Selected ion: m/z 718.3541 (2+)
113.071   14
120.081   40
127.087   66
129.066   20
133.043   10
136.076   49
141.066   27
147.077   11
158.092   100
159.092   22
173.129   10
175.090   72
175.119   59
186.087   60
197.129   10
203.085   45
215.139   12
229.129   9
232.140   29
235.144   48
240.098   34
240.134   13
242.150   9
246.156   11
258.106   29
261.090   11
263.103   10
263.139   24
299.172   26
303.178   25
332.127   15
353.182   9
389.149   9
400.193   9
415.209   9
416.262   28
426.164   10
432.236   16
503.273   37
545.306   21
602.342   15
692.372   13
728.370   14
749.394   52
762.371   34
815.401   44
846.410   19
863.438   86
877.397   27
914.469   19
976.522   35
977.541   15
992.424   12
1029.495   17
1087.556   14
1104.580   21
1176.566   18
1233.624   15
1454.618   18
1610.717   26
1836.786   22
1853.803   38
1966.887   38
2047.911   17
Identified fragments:
| m/z | ion |
|---|---|
| 175.119 | y1 |
| 232.140 | y2 |
| 303.178 | y3 |
| 416.262 | y4 |
| 545.306 | y5 |
| 692.372 | y6 |
| 749.394 | y7 |
| 863.438 | y8 |
| 976.522 | y9 |
| 1104.580 | y10 |
| 1233.624 | y11 |
| 203.085 | b2 |
| 332.127 | b3 |
| 158.092 | y1-NH3 |
| 846.410 | y8-NH3 |
| 1087.556 | y10-NH3 |
| 175.090 | a2 |
| 129.066 | internal AG |
| 240.098 | internal EQ-H2O |
| 242.150 | internal QL |
| 258.106 | internal EQ |
| 261.090 | internal ME |
| 389.149 | internal MEQ |
| 120.081 | imm. F |
Best hit: AMEQLNGFELAGR
Certainty: 99%
Precursor error: +0.8 ppm
Cleavages seen: 11 of 12
Stretches of unproven order: A1-M2

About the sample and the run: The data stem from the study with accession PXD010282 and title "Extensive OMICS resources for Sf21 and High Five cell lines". Species in the dataset: Spodoptera frugiperda and Trichoplusia ni. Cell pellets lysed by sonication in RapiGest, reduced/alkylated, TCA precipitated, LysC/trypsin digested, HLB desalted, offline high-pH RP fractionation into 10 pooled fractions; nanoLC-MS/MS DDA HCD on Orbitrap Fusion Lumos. Proteolysis was carried out with trypsin. Fragment peaks have been charge-reduced to 1+ wherever their charge could be determined.